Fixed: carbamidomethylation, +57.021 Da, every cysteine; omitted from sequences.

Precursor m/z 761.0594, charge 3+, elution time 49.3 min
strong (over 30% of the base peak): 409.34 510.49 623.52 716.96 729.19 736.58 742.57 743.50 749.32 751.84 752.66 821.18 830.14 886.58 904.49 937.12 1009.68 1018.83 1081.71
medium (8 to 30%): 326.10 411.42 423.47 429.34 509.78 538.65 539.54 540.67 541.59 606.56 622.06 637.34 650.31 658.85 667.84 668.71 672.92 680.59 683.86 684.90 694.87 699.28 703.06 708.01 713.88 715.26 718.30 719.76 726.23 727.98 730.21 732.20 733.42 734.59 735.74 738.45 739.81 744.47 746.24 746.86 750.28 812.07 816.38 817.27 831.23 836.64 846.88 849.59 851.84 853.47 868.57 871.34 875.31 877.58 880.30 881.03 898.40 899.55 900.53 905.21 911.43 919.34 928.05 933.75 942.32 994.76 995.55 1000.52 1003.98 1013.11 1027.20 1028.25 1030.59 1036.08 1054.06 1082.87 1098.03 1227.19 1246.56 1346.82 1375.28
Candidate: QESTSNDNKIESVLLLTYAR
Probability: 99%
Mods: none | Molecular formula: C97H161N27O36 | Intensity explained: 28% | Protein match: Clathrin heavy chain (Tb10.70.0830, Q38B01) | Taxon: Trypanosoma brucei | Measured neutral mass: 2280.156 Da | Order not fixed by the main ion series: Q1-S5, N6-E11, S12-V13
Labelled peaks:
937.12 → b17^2+
886.58 → b16^2+
716.96 → b13^2+
409.34 → y3
821.18 → b15-18^2+
623.52 → y5
830.14 → b15^2+
510.49 → y4
1009.68 → b18-18^2+
1018.83 → b18^2+
736.58 → y6
1054.06 → b19^2+
849.59 → y7
875.31 → y15^2+
1246.56 → b11

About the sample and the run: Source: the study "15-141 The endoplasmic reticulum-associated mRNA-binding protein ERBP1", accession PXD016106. Taxonomy: Trypanosoma brucei. Sample conditions: material: bloodstream-form cells, affinity-purified protein complexes; extract: tandem affinity purification eluate. The enzyme used for digestion was trypsin. The fragmentation method was CID, and the measurements were made on LTQ Orbitrap. MS2 resolution: low (0.5 m/z tolerance).